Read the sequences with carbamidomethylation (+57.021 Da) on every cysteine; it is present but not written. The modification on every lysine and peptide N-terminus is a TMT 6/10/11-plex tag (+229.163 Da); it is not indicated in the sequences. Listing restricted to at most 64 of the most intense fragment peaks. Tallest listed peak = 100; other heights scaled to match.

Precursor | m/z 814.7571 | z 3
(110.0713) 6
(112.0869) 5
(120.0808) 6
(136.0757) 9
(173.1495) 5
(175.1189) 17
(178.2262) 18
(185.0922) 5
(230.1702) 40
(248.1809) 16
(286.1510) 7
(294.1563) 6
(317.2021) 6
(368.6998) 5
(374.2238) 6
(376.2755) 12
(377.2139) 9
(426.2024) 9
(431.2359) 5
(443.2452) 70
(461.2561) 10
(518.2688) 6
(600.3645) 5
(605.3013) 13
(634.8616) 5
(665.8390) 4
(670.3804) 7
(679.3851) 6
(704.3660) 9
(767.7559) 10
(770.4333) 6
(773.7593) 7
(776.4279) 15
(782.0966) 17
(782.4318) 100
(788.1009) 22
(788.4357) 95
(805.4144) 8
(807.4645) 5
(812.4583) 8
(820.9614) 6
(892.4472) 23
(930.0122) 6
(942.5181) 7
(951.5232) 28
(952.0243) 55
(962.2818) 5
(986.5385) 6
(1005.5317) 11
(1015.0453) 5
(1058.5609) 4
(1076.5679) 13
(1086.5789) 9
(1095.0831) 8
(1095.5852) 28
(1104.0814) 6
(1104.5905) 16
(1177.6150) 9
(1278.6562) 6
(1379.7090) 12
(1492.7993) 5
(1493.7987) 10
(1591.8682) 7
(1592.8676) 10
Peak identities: 175.1189: y1 +R, 431.2359: y4 +GAQ, 518.2688: y5 +S, 605.3013: y6 +S, 704.3660: y7 +V, 805.4144: y8 +T, 892.4472: y9 +S, 1005.5317: y10 +L, 1076.5679: y11 +A, 1177.6150: y12 +T, 1278.6562: y13 +T, 1379.7090: y14 +T, 1492.7993: y15 +L, 1591.8682: y16 +V, 951.5232: y19 2+ +PGR, 317.2021: b1 +S, 374.2238: b2 +G, 426.2024: b6 2+, 286.1510: y2-NH3, 1058.5609: y11-H2O, 942.5181: y19-H2O 2+, 443.2452: b3-H3PO4, 377.2139: b6-H3PO4 2+, 634.8616: b11-H3PO4 2+, 670.3804: b12-H3PO4 2+, 770.4333: b14-H3PO4 2+, 820.9614: b15-H3PO4 2+, 782.0966: precursor-H3PO4 3+, 112.0869: R-NH3 immonium, 230.1702: whole tag, 952.0243: y19 2+ isotope, 1592.8676: y16 isotope
Sequences that fit:
  SGS(ph)PGRVLTTTALSTVSSGAQR, high, 99%
Mods: phosphorylation on S3 | Elemental formula: C95[13C]4H174N30[15N]O38P | Monoisotopic mass: 2441.2478 Da | Precursor error: +0.7 ppm | Explained intensity: 48% | Bond coverage: 17 of 21 | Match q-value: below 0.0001 | Source protein: CLIP-associating protein 2 (Clasp2, Q8BRT1) | Residues: 467-488

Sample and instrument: The sample analysed here came from Mus musculus. The sample: strain: mouse embryonic fibroblasts; material: cells; medium: 25 mM glucose medium; extract: Fe-NTA phosphopeptide enrichment; mixed genotypes: IRE1 knockout and IRE1 knockout with IRE1-HA re-expression. Proteins were digested with trypsin. Tandem mass spectra were obtained on Orbitrap Fusion Lumos by means of HCD fragmentation.